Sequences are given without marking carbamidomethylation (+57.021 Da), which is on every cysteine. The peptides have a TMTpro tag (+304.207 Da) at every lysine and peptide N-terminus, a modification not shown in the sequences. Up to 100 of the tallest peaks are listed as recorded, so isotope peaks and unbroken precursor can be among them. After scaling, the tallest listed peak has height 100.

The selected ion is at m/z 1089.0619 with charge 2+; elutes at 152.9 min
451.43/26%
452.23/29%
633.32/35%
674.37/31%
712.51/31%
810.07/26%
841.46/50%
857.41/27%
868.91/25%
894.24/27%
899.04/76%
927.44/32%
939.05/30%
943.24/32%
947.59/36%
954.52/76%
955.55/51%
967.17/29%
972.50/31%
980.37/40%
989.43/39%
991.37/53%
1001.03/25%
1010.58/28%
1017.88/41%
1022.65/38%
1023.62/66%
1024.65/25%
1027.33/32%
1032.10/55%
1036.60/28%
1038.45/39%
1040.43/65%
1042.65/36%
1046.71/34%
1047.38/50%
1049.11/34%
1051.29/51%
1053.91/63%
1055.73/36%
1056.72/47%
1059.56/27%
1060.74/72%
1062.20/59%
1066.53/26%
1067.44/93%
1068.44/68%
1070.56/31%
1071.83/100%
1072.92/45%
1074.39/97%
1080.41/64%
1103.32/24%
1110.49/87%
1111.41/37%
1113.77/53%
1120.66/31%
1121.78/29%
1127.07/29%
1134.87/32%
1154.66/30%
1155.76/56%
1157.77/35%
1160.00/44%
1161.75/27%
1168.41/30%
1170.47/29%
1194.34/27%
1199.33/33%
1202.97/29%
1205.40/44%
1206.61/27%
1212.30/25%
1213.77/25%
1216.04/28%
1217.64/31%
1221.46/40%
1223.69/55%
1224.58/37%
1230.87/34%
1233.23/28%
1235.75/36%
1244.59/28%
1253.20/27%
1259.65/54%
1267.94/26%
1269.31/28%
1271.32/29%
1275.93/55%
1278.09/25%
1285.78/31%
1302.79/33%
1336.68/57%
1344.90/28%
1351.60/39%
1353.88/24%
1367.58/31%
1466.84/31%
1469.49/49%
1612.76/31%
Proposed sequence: FLFEILSSFDNEQQR
Confidence: 90%
Modifications: only the fixed ones | Elemental formula: C93[13C]7H150N22[15N]2O30 | Mass error: -1.5 ppm | Intensity explained: 20% | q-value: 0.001 | Protein: E3 ubiquitin-protein ligase TRIP12 (TRIP12, Q14669) | Location: 1898-1912 | Protein's organism: Homo sapiens
Matched peaks:
674.37 y5
1023.62 y8
1110.49 y9
1223.69 y10
1336.68 y11
1612.76 y13
452.23 b1
712.51 b3
841.46 b4
954.52 b5
1154.66 b7
1213.77 a8
1080.41 p-H2O^2+
955.55 b5 M+1
1024.65 y8 M+1
1111.41 y9 M+1
1224.58 y10 M+1

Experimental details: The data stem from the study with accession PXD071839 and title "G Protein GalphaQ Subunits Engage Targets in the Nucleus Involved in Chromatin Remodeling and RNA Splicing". Species sampled: Homo sapiens. Experimental condition: strain: HEK293A; material: cells; extract: streptavidin pulldown of biotinylated proteins; multiplexed conditions: Galphaq(Q209L)-TurboID, Galphaq(wild type)-TurboID, TurboID-CaaX control. The proteins were cleaved with trypsin. Recorded with CID fragmentation (instrument: Orbitrap Fusion). Fragment m/z values are accurate only to about 0.5.